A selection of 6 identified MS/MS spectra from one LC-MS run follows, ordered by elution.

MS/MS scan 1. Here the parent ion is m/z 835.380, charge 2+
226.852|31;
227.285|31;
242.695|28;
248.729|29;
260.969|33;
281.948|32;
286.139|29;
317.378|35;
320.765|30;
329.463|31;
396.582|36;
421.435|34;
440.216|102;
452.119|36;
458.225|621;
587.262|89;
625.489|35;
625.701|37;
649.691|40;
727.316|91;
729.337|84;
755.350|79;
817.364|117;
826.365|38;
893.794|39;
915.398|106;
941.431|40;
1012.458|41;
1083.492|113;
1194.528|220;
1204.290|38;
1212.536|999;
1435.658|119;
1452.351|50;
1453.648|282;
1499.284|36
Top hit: EKEAPAEGEAAEPGSPT, probability 90%
PTMs: none | Calculated mass: 1668.7479 Da | Cleavages seen: 7 of 16 | Order not shown by the fragments: E1-A4, P5-E7, G8-E9, P13-S15, P16-T17
Ions assigned: 286.139 -> y3-H2O; 440.216 -> b4-H2O; 458.225 -> b4; 587.262 -> y6; 727.316 -> b15++; 729.337 -> y8; 755.350 -> b7; 826.365 -> prec-H2O++; 915.398 -> y10; 941.431 -> b9; 1012.458 -> b10; 1083.492 -> b11; 1194.528 -> b12-H2O; 1212.536 -> b12; 1435.658 -> b15-H2O; 1453.648 -> b15

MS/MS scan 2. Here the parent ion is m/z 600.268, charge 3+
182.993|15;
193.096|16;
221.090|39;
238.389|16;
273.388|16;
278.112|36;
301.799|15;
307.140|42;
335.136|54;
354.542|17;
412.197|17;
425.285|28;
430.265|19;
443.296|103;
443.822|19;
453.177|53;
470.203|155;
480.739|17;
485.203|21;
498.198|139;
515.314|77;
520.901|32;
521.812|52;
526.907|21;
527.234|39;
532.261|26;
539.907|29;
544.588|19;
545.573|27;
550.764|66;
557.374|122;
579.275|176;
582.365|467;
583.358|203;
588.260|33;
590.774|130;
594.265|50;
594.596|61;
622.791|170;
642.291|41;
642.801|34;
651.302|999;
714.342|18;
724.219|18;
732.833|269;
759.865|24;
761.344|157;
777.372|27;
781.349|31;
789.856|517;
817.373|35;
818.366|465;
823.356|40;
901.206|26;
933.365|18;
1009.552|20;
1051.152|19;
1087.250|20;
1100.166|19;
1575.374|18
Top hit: YGGGYGSGGGSGGYGSRRF, probability 99%
PTMs: none | Calculated mass: 1797.7819 Da | Cleavages seen: 8 of 18 | Order not shown by the fragments: G9-F19
Ions assigned: 193.096 -> a2; 221.090 -> b2; 278.112 -> b3; 307.140 -> a4; 335.136 -> b4; 470.203 -> a5; 498.198 -> b5; 526.907 -> y17+++; 550.764 -> y11++; 579.275 -> y12++; 594.265 -> prec-H2O+++; 594.596 -> prec-NH3+++; 622.791 -> y13++; 642.291 -> y14-H2O++; 651.302 -> y14++; 732.833 -> y15++; 761.344 -> y16++; 781.349 -> y17-NH3++; 789.856 -> y17++; 818.366 -> y18++

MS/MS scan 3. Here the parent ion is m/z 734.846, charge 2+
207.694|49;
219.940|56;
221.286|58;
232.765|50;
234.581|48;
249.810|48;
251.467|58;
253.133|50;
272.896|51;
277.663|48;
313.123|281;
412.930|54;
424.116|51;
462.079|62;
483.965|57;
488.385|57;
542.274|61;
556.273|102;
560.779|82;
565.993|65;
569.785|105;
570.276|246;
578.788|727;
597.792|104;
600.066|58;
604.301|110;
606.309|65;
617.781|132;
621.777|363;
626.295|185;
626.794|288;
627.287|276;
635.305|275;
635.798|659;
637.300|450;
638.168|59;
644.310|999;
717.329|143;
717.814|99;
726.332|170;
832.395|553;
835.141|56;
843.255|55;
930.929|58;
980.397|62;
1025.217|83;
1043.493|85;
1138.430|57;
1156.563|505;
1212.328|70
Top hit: RTTSSANNPNLMY, probability 90%
PTMs: none | Calculated mass: 1467.6776 Da | Cleavages seen: 5 of 12 | Order not shown by the fragments: R1-A6, P9-N10
Ions assigned: 313.123 -> y2; 569.785 -> b11-H2O++; 570.276 -> b11-NH3++; 578.788 -> b11++; 604.301 -> b6; 635.305 -> b12-H2O++; 635.798 -> b12-NH3++; 637.300 -> y5; 644.310 -> b12++; 726.332 -> prec-NH3++; 832.395 -> b8; 1043.493 -> b10; 1156.563 -> b11

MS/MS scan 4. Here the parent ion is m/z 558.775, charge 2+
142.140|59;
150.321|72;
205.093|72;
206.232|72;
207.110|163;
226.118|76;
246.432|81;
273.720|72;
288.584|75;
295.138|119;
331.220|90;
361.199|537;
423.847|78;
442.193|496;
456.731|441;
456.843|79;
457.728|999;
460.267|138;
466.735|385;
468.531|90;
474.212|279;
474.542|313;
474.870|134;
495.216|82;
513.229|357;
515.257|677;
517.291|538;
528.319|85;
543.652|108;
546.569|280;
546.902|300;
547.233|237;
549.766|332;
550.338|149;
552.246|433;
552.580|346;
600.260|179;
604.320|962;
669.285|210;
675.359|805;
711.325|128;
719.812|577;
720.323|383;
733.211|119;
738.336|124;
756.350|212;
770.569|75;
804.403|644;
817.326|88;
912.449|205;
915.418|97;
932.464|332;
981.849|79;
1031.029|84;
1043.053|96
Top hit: SPQEASGVRW, probability 99%
PTMs: none | Calculated mass: 1115.5360 Da | Cleavages seen: 9 of 9 | Order not shown by the fragments: none
Ions assigned: 205.093 -> y1; 226.118 -> internal-PQ; 295.138 -> b3-H2O; 361.199 -> y2; 442.193 -> b4; 456.731 -> b9++; 457.728 -> y8-H2O++; 460.267 -> y3; 466.735 -> y8++; 495.216 -> b5-H2O; 513.229 -> b5; 515.257 -> y9++; 517.291 -> y4; 549.766 -> prec-H2O++; 600.260 -> b6; 604.320 -> y5; 675.359 -> y6; 738.336 -> b8-H2O; 756.350 -> b8; 804.403 -> y7; 912.449 -> b9; 915.418 -> y8-NH3; 932.464 -> y8

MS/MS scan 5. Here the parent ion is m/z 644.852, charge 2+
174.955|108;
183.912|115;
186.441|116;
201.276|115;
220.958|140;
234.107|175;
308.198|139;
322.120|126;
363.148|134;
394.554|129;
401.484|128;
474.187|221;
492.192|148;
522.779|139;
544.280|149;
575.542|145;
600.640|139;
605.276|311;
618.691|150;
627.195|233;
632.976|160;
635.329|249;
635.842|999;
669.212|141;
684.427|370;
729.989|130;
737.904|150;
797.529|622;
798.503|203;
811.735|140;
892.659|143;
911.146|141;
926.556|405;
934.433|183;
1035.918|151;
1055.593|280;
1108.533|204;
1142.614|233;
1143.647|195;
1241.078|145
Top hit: KIIESIIEESQ, probability 99%
PTMs: none | Calculated mass: 1287.6922 Da | Cleavages seen: 6 of 10 | Order not shown by the fragments: K1-I3, E4-I6
Ions assigned: 234.107 -> y2; 363.148 -> y3; 474.187 -> y4-H2O; 492.192 -> y4; 605.276 -> y5; 635.842 -> prec-H2O++; 684.427 -> b6; 926.556 -> b8; 934.433 -> y8; 1055.593 -> b9; 1142.614 -> b10

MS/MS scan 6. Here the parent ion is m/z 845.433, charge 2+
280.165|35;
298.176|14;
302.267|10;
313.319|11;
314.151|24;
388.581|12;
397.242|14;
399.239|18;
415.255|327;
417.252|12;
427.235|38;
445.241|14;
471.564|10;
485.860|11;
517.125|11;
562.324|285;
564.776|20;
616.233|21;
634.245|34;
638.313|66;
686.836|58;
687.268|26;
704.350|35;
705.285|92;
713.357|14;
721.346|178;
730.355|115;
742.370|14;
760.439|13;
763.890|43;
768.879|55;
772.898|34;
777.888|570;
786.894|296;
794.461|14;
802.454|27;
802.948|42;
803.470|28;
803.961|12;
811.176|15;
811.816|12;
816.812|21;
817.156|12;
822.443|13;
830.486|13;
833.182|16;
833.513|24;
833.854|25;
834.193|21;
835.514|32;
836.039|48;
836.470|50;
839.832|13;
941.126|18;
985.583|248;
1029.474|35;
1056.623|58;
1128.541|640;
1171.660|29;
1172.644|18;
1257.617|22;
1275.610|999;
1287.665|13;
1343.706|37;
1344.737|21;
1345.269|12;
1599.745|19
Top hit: AGFAGDDAPRAVFPSIV, probability 99%
PTMs: none | Calculated mass: 1688.8522 Da | Cleavages seen: 9 of 16 | Order not shown by the fragments: A1-A4, G5-D7, P9-A11
Ions assigned: 280.165 -> internal-PSI-H2O; 298.176 -> internal-PSI; 397.242 -> y4-H2O; 415.255 -> y4; 445.241 -> internal-FPSI; 562.324 -> y5; 564.776 -> b12++; 616.233 -> b7-H2O; 634.245 -> b7; 638.313 -> b13++; 686.836 -> b14++; 687.268 -> b8-H2O; 705.285 -> b8; 721.346 -> b15-H2O++; 730.355 -> b15++; 772.898 -> y15-NH3++; 777.888 -> b16-H2O++; 786.894 -> b16++; 985.583 -> y9; 1029.474 -> b11; 1056.623 -> y10; 1128.541 -> b12; 1275.610 -> b13; 1343.706 -> y13

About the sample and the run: Species of origin: Homo sapiens. The analysis was done without digesting the sample with a protease. The spectra were recorded with CID fragmentation.